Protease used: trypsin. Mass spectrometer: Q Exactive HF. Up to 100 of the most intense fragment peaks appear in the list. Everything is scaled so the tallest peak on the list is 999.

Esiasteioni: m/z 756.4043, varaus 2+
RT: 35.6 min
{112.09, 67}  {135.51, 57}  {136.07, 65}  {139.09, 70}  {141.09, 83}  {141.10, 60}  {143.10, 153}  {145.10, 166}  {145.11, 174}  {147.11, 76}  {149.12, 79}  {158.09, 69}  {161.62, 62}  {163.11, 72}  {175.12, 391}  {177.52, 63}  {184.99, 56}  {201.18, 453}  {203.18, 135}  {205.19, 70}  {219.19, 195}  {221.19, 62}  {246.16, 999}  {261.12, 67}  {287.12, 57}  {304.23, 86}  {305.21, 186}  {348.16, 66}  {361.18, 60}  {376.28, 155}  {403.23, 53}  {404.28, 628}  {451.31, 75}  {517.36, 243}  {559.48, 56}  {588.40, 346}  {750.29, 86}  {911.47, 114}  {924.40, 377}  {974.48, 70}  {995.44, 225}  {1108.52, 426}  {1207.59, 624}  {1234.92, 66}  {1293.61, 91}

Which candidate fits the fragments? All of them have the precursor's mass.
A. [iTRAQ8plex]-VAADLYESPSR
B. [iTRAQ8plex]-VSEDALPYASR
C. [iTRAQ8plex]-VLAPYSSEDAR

Option C, [iTRAQ8plex]-VLAPYSSEDAR.

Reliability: 0.99
Ions assigned: y(1)+ = 175.12; y(2)+ = 246.16; y(3)+ = 361.18; y(8)+ = 924.40; y(9)+ = 995.44; y(10)+ = 1108.52; b(1)+ = 404.28; b(2)+ = 517.36; b(3)+ = 588.40; y(1)-NH3+ = 158.09; a(1)+ = 376.28; internal-PY = 261.12; immonium R-NH3 = 112.09; immonium Y = 136.07; cleaved tag = 305.21